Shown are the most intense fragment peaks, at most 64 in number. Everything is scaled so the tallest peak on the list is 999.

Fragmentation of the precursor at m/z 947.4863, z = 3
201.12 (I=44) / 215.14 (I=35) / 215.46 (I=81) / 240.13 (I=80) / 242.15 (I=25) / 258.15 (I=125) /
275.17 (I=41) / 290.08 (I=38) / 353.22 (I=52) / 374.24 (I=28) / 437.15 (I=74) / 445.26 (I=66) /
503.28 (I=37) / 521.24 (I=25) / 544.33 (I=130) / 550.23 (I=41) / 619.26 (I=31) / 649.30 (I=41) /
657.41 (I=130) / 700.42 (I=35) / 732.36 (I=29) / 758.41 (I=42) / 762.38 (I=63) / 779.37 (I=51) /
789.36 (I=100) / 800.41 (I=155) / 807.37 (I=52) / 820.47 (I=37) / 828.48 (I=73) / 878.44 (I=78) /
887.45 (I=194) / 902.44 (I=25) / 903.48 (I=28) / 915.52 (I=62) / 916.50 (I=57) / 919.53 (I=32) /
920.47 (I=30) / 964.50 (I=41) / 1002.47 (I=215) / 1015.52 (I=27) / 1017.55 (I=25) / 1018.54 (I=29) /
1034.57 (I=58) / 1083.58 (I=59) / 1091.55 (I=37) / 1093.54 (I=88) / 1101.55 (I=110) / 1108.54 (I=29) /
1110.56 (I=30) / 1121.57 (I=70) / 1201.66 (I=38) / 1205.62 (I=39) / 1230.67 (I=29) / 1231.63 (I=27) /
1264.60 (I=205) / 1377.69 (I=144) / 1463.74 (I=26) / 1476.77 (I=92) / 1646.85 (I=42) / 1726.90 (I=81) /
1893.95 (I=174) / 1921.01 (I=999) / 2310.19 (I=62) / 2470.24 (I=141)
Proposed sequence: GISIC[Carbamidomethyl]EFLPPHLVIYVDSPAEEVQK, very high, 99%
Calculated monoisotopic mass: 2839.4466 Da | Intensity explained: 69% | Cleavages seen: 16 of 24 | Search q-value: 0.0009 | Taxon: Danio rerio | Precursor neutral mass: 2839.437 Da | Stretches of unproven order: G1-S3, E6-F7, H11-L12, P19-E21, Q24-K25
Marked peaks:
| m/z | ion |
|---|---|
| 201.12 | internal IS |
| 240.13 | b3-H2O |
| 258.15 | b3 |
| 275.17 | y2 |
| 290.08 | internal C[Carbamidomethyl]E |
| 353.22 | b4-H2O |
| 374.24 | y3 |
| 437.15 | internal C[Carbamidomethyl]EF |
| 445.26 | internal LPPH |
| 503.28 | y4 |
| 544.33 | internal PPHLV |
| 550.23 | internal IC[Carbamidomethyl]EF |
| 657.41 | internal PPHLVI |
| 779.37 | a7 |
| 789.36 | b7-H2O |
| 800.41 | y7 |
| 807.37 | b7 |
| 887.45 | y8 |
| 902.44 | b8-H2O |
| 903.48 | y16-H2O^2 |
| 920.47 | b8 |
| 1002.47 | y9 |
| 1017.55 | y18^2 |
| 1101.55 | y10 |
| 1264.60 | y11 |
| 1377.69 | y12 |
| 1476.77 | y13 |
| 1726.90 | y15 |
| 1921.01 | y17 |
| 2310.19 | y20 |
| 2470.24 | y21 |

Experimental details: Biological source: Danio rerio. The study asks how Notch signaling affects bone regeneration after mandibular injury in zebrafish, using pharmacological Notch inhibition and conditional transgenic Notch stimulation. Proteomics of the regenerating mandible tissue was used to examine how Notch shapes the metabolic landscape of the callus. Homogenized mandible tissue protein (200 µg) digested by FASP with LysC and trypsin, C18 desalted; nanoUPLC 180 min reversed-phase gradient on Q Exactive HF, positive ESI, Top15 data-dependent HCD. The sample: material: regenerating mandible tissue. Digestion protease: trypsin. What were the spectra measured on? Q Exactive HF. Note that fragments of known charge are reported as if singly charged.